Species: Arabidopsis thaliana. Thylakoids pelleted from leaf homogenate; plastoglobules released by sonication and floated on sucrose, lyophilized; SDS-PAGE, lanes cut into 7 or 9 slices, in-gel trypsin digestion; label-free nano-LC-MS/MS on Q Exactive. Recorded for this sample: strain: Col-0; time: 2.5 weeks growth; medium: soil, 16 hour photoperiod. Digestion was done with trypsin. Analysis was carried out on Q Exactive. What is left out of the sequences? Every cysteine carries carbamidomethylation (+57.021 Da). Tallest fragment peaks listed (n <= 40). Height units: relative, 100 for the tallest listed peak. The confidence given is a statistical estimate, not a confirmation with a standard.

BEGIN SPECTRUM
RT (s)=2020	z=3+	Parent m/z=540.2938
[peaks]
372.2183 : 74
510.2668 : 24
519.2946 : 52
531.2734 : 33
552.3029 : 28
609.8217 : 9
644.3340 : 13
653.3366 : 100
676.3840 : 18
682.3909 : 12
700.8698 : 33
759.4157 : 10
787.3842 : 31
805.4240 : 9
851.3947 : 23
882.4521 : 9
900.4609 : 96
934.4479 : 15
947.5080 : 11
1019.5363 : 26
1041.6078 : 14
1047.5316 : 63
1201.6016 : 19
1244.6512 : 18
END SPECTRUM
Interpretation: TVISDRPLW(+31.99)FPGAK (0.85)
Formula: C75H115N19O21
Theoretical neutral mass: 1617.8515 Da
Precursor error: +5.0 ppm
Explained intensity: 47%
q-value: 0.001
Peak identities: y4 = 372.2183 | y5 = 519.2946 | y9^2 = 552.3029 | y10^2 = 609.8217 | y11-H2O^2 = 644.3340 | y11^2 = 653.3366 | y12-H2O^2 = 700.8698 | y13^2 = 759.4157 | y8 = 947.5080 | y10-NH3 = 1201.6016